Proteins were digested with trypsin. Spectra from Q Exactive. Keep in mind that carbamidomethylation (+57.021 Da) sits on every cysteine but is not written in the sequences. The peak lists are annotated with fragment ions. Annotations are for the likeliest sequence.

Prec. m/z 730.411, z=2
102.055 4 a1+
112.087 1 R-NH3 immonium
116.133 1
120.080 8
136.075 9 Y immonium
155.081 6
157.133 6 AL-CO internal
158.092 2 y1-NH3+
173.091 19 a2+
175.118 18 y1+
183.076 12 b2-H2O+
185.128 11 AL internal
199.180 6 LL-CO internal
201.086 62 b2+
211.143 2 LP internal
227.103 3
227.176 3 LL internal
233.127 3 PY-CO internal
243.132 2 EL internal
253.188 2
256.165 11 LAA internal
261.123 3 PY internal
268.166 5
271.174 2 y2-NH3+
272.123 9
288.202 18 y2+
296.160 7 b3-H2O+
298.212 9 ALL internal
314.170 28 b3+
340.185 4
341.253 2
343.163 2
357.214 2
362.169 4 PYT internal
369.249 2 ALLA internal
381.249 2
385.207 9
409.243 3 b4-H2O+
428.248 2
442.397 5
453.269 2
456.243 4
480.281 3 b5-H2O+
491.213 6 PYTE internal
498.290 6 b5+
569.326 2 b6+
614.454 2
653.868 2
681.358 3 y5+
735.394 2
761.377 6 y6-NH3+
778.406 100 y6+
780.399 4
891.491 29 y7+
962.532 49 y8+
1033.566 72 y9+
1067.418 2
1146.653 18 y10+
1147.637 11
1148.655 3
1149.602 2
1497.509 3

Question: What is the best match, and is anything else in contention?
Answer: EALLAALPYTELR [firm]

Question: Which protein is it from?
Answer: Solute-binding protein family 5 domain-containing protein (HMPREF9195_01998, A0AA87TE60, Treponema medium), residues 310 to 322.